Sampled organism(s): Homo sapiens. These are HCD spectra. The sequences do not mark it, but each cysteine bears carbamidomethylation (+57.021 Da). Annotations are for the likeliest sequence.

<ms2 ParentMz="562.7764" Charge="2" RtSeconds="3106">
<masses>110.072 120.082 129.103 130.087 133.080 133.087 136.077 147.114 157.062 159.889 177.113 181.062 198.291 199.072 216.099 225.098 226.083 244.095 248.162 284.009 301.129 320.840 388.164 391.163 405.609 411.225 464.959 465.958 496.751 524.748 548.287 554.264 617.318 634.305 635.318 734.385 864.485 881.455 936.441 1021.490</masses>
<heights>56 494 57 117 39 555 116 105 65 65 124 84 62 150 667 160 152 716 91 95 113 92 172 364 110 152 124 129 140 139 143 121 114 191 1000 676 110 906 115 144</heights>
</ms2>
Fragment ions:
147.114 y1
248.162 y2
411.225 y3
548.287 y4
635.318 y5
734.385 y6
881.455 y7
244.095 b2
391.163 b3
129.103 y1-H2O
130.087 y1-NH3
496.751 y8-H2O++
226.083 b2-H2O
216.099 a2
554.264 parent-NH3++
225.098 int(SH)
301.129 int(HY)
388.164 int(SHY)
110.072 imm. H
120.082 imm. F
136.077 imm. Y
Hits:
  NEFVSHYTK: confident
Chemical formula: C51H73N13O16; Explained intensity: 72%; Protein match: Tyrosine-protein kinase FRK (FRK, P42685); Protein's organism: Homo sapiens; Order not fixed by the main ion series: N1-E2